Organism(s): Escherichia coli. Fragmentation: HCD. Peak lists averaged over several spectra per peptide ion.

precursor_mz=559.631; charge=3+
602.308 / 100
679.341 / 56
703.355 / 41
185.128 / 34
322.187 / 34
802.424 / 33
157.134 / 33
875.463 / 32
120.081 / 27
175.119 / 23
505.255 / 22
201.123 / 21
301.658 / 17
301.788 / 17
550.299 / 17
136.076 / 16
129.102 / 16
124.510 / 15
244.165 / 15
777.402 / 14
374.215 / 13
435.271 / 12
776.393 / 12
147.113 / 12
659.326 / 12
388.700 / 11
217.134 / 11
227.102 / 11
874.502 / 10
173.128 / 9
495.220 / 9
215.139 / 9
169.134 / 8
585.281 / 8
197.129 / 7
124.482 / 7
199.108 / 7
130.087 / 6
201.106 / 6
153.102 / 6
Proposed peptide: AIHIDEPVVTPMQAR (confidence 99%)
Monoisotopic mass: 1675.8716 Da
Backbone bonds with an ion: 12 of 14
Protein match: Glutaminase 2 (glsA2, P0A6W0)
Protein positions: 218-232
Organism: Escherichia coli
Stretches of unproven order: A1-I2, Q13-A14
Annotation:
157.13,a2
169.13,internal-PV-CO
173.13,internal-VT-CO
175.12,y1
185.13,b2
197.13,internal-PV
199.11,internal-TP
201.12,internal-VT
227.10,internal-EP
301.66,y5++
322.19,b3
374.22,y3
388.70,b7++
435.27,b4
495.22,internal-HIDE
505.26,y4
550.30,b5
585.28,y5-NH3
602.31,y5
679.34,b6
703.36,y6
776.39,b7
802.42,y7
875.46,b8